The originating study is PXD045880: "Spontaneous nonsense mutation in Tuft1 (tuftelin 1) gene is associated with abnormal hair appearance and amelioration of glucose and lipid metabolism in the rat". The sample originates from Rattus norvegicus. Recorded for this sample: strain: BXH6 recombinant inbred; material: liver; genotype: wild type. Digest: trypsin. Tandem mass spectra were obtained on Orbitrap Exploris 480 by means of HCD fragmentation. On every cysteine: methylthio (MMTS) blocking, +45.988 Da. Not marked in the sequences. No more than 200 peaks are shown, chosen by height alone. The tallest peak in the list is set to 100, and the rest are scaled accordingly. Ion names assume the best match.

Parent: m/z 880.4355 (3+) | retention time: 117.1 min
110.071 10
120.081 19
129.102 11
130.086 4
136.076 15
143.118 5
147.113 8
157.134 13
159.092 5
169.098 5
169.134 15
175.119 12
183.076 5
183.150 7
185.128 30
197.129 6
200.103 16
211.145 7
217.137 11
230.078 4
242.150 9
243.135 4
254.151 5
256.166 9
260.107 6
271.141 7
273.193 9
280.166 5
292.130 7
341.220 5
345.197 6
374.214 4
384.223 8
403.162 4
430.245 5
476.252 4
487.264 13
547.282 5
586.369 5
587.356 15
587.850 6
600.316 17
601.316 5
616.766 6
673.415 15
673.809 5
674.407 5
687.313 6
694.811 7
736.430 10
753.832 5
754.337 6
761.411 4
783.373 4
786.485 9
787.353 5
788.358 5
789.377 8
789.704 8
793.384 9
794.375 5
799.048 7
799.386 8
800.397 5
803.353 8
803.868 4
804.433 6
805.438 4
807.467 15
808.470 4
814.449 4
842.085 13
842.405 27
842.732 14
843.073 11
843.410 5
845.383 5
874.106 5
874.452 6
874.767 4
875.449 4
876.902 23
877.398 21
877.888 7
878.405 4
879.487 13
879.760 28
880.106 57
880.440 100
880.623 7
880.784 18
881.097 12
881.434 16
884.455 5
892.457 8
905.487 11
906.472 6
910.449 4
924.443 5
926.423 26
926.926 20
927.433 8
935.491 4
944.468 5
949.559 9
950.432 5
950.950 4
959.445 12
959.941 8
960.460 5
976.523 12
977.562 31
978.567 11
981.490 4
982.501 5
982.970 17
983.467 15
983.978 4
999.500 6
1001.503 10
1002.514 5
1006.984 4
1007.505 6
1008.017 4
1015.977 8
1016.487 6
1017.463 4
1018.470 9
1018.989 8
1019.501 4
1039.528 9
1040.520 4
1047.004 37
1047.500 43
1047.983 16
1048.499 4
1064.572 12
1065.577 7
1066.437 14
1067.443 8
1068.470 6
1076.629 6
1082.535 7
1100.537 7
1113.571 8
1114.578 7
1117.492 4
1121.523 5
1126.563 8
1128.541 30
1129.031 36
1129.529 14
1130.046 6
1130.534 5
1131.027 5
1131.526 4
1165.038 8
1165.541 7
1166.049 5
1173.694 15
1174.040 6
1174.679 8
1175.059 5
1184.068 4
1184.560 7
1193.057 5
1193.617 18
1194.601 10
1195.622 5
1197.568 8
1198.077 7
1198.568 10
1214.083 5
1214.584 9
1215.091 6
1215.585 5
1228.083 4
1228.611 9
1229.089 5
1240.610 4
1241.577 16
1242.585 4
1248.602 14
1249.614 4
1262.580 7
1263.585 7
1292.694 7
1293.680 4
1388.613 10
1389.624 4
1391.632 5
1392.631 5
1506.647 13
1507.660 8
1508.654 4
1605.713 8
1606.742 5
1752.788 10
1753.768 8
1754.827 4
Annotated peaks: 110.071 immonium H, 120.081 immonium F, 136.076 immonium Y, 157.134 a2+, 175.119 y1+, 185.128 b2+, 242.150 int. GAL, 256.166 b3+, 271.141 int. AAQ, 292.130 int. YGA, 341.220 int. GALV, 374.214 y7++, 384.223 b4+, 430.245 y4+, 487.264 y5+, 547.282 b5+, 687.313 y13-H2O++, 753.832 y14++, 754.337 y14++ M+1, 803.353 y15++, 804.433 y8+, 805.438 y8+ M+1, 842.732 y24+++, 843.073 y24+++ M+1, 843.410 y24+++ M+2, 874.767 p-NH3+++, 876.902 y16++, 877.398 y16++ M+1, 905.487 y9+, 926.423 y17++, 926.926 y17++ M+1, 927.433 y17++ M+2, 976.523 y10+, 982.970 y18++, 983.467 y18++ M+1, 1047.004 y20++, 1047.500 y20++ M+1, 1113.571 y11+, 1114.578 y11+ M+1, 1128.541 y21++, 1184.068 y22-NH3++, 1184.560 y22-NH3++ M+1, 1228.083 y23++, 1262.580 y12+, 1263.585 y12+ M+1, 1391.632 y13+, 1392.631 y13+ M+1, 1506.647 y14+, 1507.660 y14+ M+1, 1508.654 y14+ M+2, 1605.713 y15+, 1752.788 y16+
Match: LAAQYGALVFVDECHATGFLGPTGR (99%)
Chemical formula: C118H179N31O34S2 | Calculated monoisotopic mass: 2638.2672 Da | Precursor mass error: +6.6 ppm | Share of listed intensity explained: 31% | Backbone bonds with an ion: 20 of 24 | Protein match: Glycine C-acetyltransferase (Gcat, A0A0G2K2Q2) | Taxon: Rattus norvegicus | Stretches of unproven order: G6-A7, F19-L20, P22-G24